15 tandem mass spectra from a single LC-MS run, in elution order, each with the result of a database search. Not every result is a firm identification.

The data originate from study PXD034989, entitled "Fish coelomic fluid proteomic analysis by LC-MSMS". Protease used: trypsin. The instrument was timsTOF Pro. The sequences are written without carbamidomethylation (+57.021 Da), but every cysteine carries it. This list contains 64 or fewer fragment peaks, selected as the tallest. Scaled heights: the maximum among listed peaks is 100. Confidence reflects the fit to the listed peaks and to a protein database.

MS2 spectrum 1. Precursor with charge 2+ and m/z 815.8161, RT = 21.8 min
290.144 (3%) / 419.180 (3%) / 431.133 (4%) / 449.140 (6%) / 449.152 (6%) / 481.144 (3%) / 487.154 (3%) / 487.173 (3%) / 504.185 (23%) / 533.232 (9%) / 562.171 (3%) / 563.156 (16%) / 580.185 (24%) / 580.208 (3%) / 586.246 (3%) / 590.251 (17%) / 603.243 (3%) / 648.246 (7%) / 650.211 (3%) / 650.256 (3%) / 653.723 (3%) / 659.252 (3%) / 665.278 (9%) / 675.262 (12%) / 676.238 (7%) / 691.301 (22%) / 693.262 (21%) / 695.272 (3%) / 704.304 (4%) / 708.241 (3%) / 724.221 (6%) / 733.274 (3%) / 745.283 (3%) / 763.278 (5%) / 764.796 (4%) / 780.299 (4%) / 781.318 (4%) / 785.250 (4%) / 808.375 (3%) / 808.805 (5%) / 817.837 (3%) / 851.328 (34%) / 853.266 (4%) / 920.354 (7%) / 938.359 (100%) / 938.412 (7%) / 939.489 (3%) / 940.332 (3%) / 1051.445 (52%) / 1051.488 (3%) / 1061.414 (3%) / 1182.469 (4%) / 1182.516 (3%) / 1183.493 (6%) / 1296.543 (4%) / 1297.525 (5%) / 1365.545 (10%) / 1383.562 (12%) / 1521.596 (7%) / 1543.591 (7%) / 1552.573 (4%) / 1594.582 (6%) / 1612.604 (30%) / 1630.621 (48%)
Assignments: 290.144 y2 +DR, 533.232 y4 +NE, 590.251 y5 +G, 691.301 y6 +T, 851.328 y7 +C, 938.359 y8 +S, 1051.445 y9 +L, 1296.543 y11 +NM, 1383.562 y12 +S, 1543.591 y13 +C, 449.140 b4, 580.185 b5 +M, 693.262 b6 +L, 780.299 b7 +S, 940.332 b8 +C, 920.354 y8-18, 1365.545 y12-18, 431.133 b4-18, 562.171 b5-18, 563.156 b5-17, 675.262 b6-18, 676.238 b6-17, 763.278 b7-17, 1630.621 p
Possible sequences:
1. SCSNMLSCTGNEDR [0.99]
From protein: Urokinase plasminogen activator surface receptor-like (LOC109089066, A0A8C1L0K4)
Neutral mass: 1629.618 Da
Order taken from the database: N11-E12, D13-R14

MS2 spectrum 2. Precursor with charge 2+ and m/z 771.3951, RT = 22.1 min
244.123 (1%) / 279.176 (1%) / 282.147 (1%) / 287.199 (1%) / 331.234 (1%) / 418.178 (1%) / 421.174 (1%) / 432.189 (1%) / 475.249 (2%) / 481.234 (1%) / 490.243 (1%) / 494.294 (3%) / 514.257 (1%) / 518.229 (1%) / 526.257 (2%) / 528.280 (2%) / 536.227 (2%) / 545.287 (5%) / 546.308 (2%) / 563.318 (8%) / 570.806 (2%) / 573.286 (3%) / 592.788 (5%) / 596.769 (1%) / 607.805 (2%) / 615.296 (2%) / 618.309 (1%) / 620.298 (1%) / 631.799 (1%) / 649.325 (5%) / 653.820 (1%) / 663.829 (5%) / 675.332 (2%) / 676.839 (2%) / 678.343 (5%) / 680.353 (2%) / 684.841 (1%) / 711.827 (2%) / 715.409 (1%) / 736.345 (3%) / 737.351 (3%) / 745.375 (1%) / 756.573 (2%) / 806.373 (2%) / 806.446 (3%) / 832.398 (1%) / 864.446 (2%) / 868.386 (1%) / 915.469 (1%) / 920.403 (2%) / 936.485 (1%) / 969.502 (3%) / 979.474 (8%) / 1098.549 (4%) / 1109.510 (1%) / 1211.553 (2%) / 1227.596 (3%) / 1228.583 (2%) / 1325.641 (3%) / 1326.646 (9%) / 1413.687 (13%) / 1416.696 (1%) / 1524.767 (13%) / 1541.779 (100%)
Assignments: 806.446 y7, 969.502 y8 +Y, 1098.549 y9 +E, 1326.646 y11 +EV, 663.829 y11(2+), 573.286 b5, 736.345 b6 +Y, 936.485 b8 +LS, 475.249 y4-17, 832.398 b7-17, 545.287 a5, 1541.779 p
Possible sequences:
1. SKEVEYLSNLTMK [0.90]
Neutral mass: 1540.776 Da
Order taken from the database: S1-K2, E3-V4, L7-S8, N9-K13

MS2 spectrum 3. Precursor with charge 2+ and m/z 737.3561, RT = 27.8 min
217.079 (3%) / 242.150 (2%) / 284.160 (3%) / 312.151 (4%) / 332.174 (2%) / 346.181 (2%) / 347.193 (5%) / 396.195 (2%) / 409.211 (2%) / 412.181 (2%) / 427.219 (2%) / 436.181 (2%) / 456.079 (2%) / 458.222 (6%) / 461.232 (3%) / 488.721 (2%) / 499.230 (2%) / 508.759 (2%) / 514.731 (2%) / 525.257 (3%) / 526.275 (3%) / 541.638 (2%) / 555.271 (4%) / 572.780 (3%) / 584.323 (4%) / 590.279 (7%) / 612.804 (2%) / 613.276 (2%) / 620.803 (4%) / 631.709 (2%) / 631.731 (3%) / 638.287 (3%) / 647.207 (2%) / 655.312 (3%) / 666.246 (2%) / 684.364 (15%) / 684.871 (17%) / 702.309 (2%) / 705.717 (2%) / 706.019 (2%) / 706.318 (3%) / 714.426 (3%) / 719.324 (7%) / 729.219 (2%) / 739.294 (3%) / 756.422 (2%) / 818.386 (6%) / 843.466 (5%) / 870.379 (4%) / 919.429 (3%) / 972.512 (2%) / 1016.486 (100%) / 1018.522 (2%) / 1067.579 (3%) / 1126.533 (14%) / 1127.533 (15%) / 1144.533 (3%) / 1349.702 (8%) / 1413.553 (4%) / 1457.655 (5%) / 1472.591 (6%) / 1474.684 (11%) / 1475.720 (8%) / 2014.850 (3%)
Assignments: 461.232 y4, 590.279 y5 +E, 719.324 y6 +E, 818.386 y7 +V, 919.429 y8 +T, 1016.486 y9 +P, 1144.533 y10 +Q, 572.780 y10(2+), 217.079 b2 +DT, 458.222 b4 +LQ, 555.271 b5 +P, 1126.533 y10-18, 1127.533 y10-17, 620.803 y11-17(2+), 312.151 b3-18, 242.150 internal-LQ, 427.219 internal-PTVE, 613.276 internal-PTVEEG
Possible sequences:
1. DTLQPTVEEGEQK [0.99]
From protein: Carboxypeptidase D-like (cpdb, A0A8C1MQ20)
Neutral mass: 1472.698 Da
Order taken from the database: D1-T2, G10-K13

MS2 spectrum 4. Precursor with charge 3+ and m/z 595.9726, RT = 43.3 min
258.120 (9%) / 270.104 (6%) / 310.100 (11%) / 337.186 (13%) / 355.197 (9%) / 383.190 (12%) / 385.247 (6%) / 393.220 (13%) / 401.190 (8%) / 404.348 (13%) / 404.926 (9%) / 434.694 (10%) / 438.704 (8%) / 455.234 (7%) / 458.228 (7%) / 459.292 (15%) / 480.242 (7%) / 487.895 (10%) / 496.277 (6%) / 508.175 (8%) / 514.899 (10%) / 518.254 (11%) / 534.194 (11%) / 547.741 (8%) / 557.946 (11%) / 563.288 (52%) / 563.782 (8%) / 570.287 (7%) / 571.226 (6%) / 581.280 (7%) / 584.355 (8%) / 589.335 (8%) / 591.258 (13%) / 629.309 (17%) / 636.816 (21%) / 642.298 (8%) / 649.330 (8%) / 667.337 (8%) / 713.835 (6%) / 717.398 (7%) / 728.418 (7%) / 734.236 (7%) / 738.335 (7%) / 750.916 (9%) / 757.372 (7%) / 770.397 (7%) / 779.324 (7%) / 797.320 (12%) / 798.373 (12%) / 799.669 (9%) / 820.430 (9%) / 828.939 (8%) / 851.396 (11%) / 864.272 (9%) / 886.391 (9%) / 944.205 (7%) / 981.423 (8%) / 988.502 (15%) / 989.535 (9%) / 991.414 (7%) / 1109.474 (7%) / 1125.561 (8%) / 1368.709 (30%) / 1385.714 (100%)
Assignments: 459.292 y4, 988.502 y9, 1125.561 y10 +H, 563.288 y10(2+), 636.816 y11(2+) +F, 1385.714 y12 +L, 828.939 y15(2+) +GTI, 770.397 y7-17, 820.430 y15-17(2+), 270.104 b3-18, 383.190 b4-18, 496.277 b5-18, 385.247 internal-GTIL
Possible sequences:
1. EGTILFHSNAQEALQK [0.90]
Neutral mass: 1784.896 Da
Order taken from the database: G2-I4, S8-E12, A13-K16

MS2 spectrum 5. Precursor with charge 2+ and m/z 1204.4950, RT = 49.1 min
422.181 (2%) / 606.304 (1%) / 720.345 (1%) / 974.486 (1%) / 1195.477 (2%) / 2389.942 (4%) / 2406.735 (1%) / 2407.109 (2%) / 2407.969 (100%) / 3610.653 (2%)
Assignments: 422.181 y3 +SCR, 606.304 y5 +AI, 720.345 y6 +N, 1195.477 p-18(2+), 2407.969 p
Possible sequences:
1. ACTLDGSEYNSMCQANAISCR [0.60]
Neutral mass: 2406.975 Da

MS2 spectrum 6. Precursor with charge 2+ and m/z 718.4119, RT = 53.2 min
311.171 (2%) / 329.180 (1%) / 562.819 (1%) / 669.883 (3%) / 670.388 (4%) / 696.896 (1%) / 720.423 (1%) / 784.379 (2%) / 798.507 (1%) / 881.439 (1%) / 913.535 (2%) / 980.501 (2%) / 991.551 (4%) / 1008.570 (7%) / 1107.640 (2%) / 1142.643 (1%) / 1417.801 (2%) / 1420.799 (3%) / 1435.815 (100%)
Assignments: 1107.640 y9, 329.180 b3 +VTQ, 1008.570 b9, 991.551 y8-17, 311.171 b3-18, 1435.815 p
Possible sequences:
1. VTQVPSLPWRPR [0.60]
Neutral mass: 1434.809 Da

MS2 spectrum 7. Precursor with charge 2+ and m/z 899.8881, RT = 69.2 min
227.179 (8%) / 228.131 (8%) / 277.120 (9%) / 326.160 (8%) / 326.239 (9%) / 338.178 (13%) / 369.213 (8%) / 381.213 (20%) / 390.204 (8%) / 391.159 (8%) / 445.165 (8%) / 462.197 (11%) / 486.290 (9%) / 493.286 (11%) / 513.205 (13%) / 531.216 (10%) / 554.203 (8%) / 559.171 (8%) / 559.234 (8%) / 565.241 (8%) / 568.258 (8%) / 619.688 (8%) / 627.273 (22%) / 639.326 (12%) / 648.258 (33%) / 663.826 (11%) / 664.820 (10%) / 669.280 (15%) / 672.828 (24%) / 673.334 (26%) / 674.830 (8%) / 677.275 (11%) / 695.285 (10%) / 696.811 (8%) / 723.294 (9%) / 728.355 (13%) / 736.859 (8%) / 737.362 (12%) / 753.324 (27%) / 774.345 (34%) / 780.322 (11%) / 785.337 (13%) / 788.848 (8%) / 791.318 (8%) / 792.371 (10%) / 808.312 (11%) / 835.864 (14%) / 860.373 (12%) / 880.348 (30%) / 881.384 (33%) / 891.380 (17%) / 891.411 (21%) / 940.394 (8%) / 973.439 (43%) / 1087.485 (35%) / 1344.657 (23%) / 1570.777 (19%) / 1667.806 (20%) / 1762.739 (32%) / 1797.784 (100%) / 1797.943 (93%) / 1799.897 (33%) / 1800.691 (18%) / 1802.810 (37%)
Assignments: 381.213 y3 +FSK, 627.273 y5 +DM, 774.345 y6 +F, 973.439 y8 +AQ, 1087.485 y9 +N, 277.120 b2 +EF, 462.197 b4 +AN, 753.324 y13-17(2+), 445.165 b4-17, 531.216 b5-18, 808.312 b7-18, 880.348 b8-17, 891.380 p-17(2+), 391.159 internal-QFD
Possible sequences:
1. EFANSYNAQFDMFSK [0.99]
Neutral mass: 1797.762 Da
Order taken from the database: E1-F2, A3-N4, S5-Y6, A8-Q9, D11-M12, F13-K15

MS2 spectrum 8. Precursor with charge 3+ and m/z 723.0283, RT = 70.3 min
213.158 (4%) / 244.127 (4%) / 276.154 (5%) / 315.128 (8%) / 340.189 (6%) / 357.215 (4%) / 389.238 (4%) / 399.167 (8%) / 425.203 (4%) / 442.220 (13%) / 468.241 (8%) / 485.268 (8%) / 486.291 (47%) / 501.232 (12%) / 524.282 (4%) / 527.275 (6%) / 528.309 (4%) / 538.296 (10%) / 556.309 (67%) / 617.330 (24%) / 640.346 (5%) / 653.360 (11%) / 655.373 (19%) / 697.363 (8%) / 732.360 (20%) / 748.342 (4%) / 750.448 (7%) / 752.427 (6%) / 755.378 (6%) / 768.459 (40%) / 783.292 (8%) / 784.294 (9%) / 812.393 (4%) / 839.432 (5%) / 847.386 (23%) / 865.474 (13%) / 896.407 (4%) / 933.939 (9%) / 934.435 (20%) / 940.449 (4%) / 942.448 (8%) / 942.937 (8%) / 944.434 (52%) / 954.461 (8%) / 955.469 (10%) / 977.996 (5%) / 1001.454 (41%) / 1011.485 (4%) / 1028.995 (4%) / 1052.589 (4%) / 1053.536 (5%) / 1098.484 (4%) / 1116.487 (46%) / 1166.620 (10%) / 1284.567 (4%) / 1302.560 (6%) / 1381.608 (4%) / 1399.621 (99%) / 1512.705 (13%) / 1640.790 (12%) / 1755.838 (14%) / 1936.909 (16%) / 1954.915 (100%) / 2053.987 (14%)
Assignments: 276.154 y2 +EK, 389.238 y3 +L, 486.291 y4 +P, 617.330 y5 +M, 732.360 y6 +D, 847.386 y7 +D, 944.434 y8 +P, 1001.454 y9 +G, 501.232 y9(2+), 1116.487 y10 +D, 1302.560 y11 +W, 1399.621 y12 +P, 1512.705 y13 +L, 1640.790 y14 +K, 942.448 y16(2+) +EN, 1954.915 y17 +A, 2053.987 y18 +V, 213.158 b2 +LV, 527.275 b5 +AEN, 655.373 b6 +K, 768.459 b7 +L, 1166.620 b10 +PWD, 1098.484 y10-18, 1284.567 y11-18, 1381.608 y12-18, 748.342 y13-17(2+), 812.393 y14-17(2+), 933.939 y16-17(2+), 1936.909 y17-18, 750.448 b7-18, 315.128 internal-AEN, 399.167 internal-PWD, 485.268 internal-ENKL, 934.435 y16-17(2+)+i
Possible sequences:
1. LVAENKLPWDGPDDMPLEK [0.99]
Neutral mass: 2166.063 Da
Order taken from the database: E4-N5, E18-K19

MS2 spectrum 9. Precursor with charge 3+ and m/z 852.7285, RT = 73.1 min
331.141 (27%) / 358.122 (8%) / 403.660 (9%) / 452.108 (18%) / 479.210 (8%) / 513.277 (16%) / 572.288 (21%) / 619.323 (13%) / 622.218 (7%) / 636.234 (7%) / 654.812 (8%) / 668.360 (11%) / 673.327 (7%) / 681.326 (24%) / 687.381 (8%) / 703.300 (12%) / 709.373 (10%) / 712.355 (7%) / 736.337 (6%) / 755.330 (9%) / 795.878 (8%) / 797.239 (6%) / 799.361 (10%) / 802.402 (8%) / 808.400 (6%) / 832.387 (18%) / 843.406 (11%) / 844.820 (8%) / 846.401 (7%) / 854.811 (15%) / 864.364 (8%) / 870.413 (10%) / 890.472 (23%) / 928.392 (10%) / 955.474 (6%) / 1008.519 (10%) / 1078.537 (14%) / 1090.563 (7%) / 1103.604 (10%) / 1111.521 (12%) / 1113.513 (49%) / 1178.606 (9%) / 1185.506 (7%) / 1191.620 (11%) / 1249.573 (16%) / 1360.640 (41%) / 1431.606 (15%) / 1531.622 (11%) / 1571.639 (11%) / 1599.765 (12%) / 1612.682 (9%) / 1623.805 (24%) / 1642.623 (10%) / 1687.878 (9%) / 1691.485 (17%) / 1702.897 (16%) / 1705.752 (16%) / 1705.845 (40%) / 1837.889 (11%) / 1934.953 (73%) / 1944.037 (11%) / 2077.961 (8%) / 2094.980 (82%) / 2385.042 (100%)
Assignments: 619.323 y5, 890.472 y8 +GLT, 1249.573 y11 +DED, 1837.889 y16, 1934.953 y17 +P, 2094.980 y18 +C, 1113.513 y19(2+) +M, 331.141 b3 +AVC, 622.218 b5 +MC, 2077.961 y18-17, 452.108 internal-CMC
Possible sequences:
1. AVCMCPSQFLLDEDGLTCSKPK [0.90]
Neutral mass: 2555.164 Da
Order taken from the database: A1-C3, S7-L11, D12-D14, G15-T17, C18-K22

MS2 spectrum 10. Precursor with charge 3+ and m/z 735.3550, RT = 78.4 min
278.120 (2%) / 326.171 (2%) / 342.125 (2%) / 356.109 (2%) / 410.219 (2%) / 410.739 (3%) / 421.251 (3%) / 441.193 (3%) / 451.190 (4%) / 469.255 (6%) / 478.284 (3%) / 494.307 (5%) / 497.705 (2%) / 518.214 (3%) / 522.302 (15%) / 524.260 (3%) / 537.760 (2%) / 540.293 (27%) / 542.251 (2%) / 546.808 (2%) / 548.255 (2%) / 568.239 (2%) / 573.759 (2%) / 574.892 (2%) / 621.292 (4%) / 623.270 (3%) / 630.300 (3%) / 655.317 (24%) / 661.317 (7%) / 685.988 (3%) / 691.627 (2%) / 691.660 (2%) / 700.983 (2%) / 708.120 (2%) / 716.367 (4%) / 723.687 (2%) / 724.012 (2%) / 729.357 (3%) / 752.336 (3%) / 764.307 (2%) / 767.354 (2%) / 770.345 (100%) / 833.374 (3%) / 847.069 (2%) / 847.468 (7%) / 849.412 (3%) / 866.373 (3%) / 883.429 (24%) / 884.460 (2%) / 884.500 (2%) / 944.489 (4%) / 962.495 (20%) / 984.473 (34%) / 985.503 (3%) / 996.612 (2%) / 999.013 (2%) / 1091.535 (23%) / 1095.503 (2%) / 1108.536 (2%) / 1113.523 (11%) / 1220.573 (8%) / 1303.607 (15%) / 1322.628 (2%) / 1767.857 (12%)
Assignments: 469.255 y3 +FFR, 540.293 y4 +A, 655.317 y5 +D, 770.345 y6 +D, 883.429 y7 +I, 984.473 y8 +T, 1113.523 y9 +E, 421.251 b4, 522.302 b5 +T, 847.468 b8 +PDL, 962.495 b9 +D, 1091.535 b10 +E, 1220.573 b11 +E, 661.317 b12(2+) +T, 752.336 y6-18, 1095.503 y9-18, 548.255 y9-18(2+), 833.374 y14-17(2+), 716.367 b7-18, 944.489 b9-18, 1303.607 b12-18, 494.307 a5, 729.357 p-18(3+), 326.171 internal-PDL, 451.190 internal-HTPD
Possible sequences:
1. ILGHTPDLDEETIDDAFFR [0.99]
Neutral mass: 2203.043 Da
Order taken from the database: I1-H4, P6-L8, F17-R19

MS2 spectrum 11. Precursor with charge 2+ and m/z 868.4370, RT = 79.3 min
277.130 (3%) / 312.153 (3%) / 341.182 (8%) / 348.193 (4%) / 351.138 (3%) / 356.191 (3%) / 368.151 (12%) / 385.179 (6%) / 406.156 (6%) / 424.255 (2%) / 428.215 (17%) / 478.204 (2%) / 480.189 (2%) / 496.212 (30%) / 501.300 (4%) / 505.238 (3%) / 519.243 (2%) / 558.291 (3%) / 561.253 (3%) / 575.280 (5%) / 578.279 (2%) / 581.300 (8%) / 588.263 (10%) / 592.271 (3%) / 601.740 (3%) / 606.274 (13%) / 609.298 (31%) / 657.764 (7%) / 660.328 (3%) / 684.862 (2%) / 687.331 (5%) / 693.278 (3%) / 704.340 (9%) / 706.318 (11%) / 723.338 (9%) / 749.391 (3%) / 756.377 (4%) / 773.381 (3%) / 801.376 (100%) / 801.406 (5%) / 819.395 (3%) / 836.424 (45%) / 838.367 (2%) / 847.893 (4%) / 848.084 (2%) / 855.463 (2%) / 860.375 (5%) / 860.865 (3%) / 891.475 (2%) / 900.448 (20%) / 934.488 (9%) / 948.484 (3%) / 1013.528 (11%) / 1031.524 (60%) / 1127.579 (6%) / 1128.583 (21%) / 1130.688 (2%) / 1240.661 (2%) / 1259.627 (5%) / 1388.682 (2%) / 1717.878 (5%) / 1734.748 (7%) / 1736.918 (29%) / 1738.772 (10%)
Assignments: 934.488 y8, 1031.524 y9 +P, 1259.627 y11 +EV, 1388.682 y12 +E, 348.193 b3 +SLF, 606.274 b5 +EE, 1013.528 y9-18, 588.263 b5-18, 687.331 b6-18, 1127.579 b10-18, 578.279 a5, 519.243 internal-LFEE
Possible sequences:
1. SLFEEVPETLSEVEK [0.90]
Neutral mass: 1734.859 Da
Order taken from the database: S1-F3, E8-K15

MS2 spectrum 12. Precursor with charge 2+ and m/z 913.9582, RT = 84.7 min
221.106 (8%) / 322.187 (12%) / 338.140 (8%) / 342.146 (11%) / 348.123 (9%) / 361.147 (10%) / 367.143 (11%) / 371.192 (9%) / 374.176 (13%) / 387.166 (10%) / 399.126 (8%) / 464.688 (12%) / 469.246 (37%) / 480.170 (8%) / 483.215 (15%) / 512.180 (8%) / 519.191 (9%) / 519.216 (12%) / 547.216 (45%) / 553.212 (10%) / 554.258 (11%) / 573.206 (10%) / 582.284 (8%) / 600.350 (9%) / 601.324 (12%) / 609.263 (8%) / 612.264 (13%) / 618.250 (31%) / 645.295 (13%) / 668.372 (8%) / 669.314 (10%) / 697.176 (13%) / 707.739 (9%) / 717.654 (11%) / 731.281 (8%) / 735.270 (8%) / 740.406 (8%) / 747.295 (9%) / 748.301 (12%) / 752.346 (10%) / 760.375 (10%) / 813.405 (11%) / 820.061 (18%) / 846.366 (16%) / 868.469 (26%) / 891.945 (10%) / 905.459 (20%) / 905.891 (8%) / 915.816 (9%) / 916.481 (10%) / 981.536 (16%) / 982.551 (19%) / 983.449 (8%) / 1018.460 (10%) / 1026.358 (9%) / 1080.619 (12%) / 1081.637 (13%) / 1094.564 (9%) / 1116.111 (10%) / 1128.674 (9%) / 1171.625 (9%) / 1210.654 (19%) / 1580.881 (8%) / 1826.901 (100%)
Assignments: 322.187 y2 +FR, 740.406 y6, 868.469 y7 +Q, 981.536 y8 +I, 1080.619 y9 +V, 547.216 b6, 618.250 b7 +A, 747.295 b8 +E, 846.366 b9 +V, 483.215 b6-64, 554.258 b7-64, 905.459 p-17(2+), 1826.901 p, 371.192 internal-AAEV
Possible sequences:
1. M(ox)VDGGAAEVIQATVFFR [0.90]
Neutral mass: 1825.902 Da
Order taken from the database: M1-A6, A12-F15, F16-R17

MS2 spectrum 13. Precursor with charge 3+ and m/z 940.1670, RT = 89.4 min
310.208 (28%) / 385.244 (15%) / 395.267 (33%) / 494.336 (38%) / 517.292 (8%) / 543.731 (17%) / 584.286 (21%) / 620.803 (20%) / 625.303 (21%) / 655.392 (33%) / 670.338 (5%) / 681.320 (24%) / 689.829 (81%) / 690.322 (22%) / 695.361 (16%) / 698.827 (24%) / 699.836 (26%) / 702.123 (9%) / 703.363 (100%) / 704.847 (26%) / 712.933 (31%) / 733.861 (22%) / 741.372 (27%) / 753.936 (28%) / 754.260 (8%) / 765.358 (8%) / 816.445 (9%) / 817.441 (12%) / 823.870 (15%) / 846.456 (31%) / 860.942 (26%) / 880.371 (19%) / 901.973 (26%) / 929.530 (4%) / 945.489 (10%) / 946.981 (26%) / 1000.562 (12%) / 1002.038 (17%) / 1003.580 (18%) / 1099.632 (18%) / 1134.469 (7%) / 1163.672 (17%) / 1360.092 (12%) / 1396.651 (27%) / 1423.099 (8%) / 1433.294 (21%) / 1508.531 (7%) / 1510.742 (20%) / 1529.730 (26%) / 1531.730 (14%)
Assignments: 517.292 y4, 703.363 y6 +GE, 816.445 y7 +L, 929.530 y8 +I, 1000.562 y9 +A, 1099.632 y10 +V, 655.392 y12(2+) +PL, 1396.651 b12, 698.827 b12(2+), 945.489 b17(2+), 1002.038 b18(2+) +I, 689.829 b12-18(2+), 690.322 b12-17(2+), 494.336 internal-PLVAI
Possible sequences:
1. LLSQLQHCEETGIPLVAILGEQELK [0.85]
Neutral mass: 2817.479 Da
Order taken from the database: L1-G12, P14-L15, G20-E21, Q22-K25

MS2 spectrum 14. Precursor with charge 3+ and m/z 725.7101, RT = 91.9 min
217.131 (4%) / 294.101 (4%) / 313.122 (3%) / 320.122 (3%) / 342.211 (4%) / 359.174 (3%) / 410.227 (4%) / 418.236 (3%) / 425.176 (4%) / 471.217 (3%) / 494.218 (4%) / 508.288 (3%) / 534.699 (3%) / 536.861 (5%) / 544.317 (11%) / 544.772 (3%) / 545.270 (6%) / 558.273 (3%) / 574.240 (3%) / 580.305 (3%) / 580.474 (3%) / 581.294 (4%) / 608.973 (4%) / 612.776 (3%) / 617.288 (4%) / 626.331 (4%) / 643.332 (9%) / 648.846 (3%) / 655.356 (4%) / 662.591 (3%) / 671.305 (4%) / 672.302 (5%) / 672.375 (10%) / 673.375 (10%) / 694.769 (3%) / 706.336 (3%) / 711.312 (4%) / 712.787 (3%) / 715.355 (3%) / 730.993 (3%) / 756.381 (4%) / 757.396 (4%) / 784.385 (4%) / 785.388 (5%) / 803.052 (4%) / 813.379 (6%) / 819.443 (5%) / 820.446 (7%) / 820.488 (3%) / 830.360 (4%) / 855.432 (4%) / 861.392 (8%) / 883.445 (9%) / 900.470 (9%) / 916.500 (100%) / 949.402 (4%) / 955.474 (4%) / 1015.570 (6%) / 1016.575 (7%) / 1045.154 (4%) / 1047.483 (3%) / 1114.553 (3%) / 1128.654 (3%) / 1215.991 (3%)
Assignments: 544.317 y5, 672.375 y6 +Q, 819.443 y7 +F, 410.227 y7(2+), 916.500 y8 +P, 1015.570 y9 +V, 508.288 y9(2+), 1128.654 y10 +L, 545.270 b6, 861.392 b9 +VGC, 1047.483 b10 +W, 655.356 y6-17, 359.174 b4-18, 626.331 b7-18, 1016.575 y9+i
Possible sequences:
1. FASAPAVGCWLVPFQAVAQR [0.90]
Neutral mass: 2174.108 Da
Order taken from the database: F1-A6, V7-C9, A16-R20

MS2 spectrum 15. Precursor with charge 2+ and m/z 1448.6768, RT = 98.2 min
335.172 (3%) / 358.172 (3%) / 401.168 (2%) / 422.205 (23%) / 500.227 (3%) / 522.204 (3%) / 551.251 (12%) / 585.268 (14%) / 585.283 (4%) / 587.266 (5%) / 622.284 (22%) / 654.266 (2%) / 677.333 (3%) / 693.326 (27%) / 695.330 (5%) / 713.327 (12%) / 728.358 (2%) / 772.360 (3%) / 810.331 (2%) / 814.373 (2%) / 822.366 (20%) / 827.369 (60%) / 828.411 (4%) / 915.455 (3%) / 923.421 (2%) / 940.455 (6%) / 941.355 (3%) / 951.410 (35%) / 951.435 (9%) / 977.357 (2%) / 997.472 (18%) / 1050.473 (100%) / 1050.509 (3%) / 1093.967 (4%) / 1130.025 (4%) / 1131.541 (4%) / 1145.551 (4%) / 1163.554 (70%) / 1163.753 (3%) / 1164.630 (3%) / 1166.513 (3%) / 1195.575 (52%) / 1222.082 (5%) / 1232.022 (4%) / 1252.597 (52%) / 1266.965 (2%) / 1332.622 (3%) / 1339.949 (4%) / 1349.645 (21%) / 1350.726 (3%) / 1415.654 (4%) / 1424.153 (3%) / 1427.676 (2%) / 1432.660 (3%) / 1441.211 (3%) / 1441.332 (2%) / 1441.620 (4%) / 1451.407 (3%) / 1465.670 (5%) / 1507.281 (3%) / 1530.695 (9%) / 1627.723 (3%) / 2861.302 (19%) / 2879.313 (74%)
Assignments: 335.172 y3 +GMK, 422.205 y4 +S, 585.268 y5 +Y, 713.327 y6 +Q, 827.369 y7 +N, 940.455 y8 +I, 997.472 y9 +G, 1195.575 y11 +PT, 1252.597 y12 +G, 1415.654 y13 +Y, 1530.695 y14 +D, 923.421 y8-17, 551.251 b4-17, 622.284 b5-17, 693.326 b6-17, 822.366 b7-17, 951.410 b8-17, 1050.473 b9-17, 1163.554 b10-17, 1349.645 b11-17, 1627.723 b13-17, 401.168 internal-AAEE
Possible sequences:
1. QYYIAAEEVIWDYGPTGINQYSGMK [0.90]
Neutral mass: 2895.339 Da
Order taken from the database: Q1-W11, P15-T16, G23-K25